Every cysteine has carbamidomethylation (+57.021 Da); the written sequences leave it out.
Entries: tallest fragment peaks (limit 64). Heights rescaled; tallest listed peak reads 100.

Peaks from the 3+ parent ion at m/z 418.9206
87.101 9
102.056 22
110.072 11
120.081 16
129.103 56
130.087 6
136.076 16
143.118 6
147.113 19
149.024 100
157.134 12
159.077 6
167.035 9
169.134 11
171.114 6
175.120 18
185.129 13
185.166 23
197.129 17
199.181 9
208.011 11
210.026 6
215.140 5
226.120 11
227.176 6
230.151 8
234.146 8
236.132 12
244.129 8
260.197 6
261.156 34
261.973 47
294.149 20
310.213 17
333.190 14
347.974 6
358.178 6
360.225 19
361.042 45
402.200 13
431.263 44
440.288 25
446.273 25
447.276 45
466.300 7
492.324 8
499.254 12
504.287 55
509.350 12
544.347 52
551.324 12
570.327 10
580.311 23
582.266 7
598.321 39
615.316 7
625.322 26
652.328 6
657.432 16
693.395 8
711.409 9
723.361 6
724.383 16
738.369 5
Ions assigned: {"y1+": 147.113, "y2+": 261.156, "y3+": 360.225, "y4+": 431.263, "y5+": 544.347, "y6+": 657.432, "b4+": 402.200, "b5+": 499.254, "b6+": 598.321, "b7+": 711.409, "y1-H2O+": 129.103, "y1-NH3+": 130.087, "y2-NH3+": 244.129, "b6-H2O+": 580.311, "b7-H2O+": 693.395, "a6+": 570.327, "PVI internal": 310.213}
ID: DGKTPVILAVNK - confident, 99%
PTMs: none
Calculated mass: 1253.7343 Da
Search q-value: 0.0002

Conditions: This one is from Enterobacter cloacae. The sample was digested using trypsin. Tandem mass spectra were obtained on Q Exactive Plus. The software merged each recognised isotope cluster into one peak at charge 1.